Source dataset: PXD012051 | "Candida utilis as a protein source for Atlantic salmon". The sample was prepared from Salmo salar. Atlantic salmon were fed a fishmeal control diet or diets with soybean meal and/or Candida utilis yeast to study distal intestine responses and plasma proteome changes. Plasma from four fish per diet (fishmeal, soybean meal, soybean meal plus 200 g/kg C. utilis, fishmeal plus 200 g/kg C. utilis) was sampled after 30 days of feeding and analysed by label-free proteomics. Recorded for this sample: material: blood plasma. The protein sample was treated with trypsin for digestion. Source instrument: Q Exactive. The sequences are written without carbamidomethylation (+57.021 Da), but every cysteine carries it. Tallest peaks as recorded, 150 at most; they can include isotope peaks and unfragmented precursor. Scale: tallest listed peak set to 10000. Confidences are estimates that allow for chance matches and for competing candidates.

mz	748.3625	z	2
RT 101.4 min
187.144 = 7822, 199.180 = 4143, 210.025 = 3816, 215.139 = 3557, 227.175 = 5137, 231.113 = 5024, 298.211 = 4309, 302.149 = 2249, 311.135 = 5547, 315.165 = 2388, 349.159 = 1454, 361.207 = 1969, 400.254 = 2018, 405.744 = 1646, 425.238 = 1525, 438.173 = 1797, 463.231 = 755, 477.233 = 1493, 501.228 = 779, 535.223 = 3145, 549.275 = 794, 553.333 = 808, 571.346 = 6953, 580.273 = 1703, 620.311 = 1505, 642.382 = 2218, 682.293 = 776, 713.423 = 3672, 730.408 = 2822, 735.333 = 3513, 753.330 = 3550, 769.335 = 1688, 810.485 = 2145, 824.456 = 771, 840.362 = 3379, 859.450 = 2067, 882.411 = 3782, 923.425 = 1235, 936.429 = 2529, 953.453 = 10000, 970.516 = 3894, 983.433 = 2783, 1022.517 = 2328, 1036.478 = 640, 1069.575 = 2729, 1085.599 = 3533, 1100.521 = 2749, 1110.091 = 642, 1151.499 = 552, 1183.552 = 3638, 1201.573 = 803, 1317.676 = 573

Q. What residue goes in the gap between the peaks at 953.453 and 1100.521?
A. For a gap of 147.068, the match is phenylalanine (F), with residue mass 147.068.

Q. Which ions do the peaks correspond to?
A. 549.275: b5, 620.311: b6 +A, 735.333: b7 +D, 882.411: b8 +F, 953.453: b9 +A, 477.233: b9(2+), 1100.521: b10 +F, 1201.573: b11 +T, 302.149: b6-NH3(2+), 936.429: b9-NH3, 1183.552: b11-H2O, 438.173: int(HNAD), 535.223: int(PHNAD), 682.293: int(PHNADF)

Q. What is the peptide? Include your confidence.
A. LSPHNADFAFTLY
Reliability: almost certain

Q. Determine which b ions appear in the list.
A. b5, b6, b7, b8, b9, b10 and b11.

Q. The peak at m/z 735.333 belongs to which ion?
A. The annotation at m/z 735.333 is b7, which stands for the first 7 residues (LSPHNAD), charge 1+.

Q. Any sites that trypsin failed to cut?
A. None present.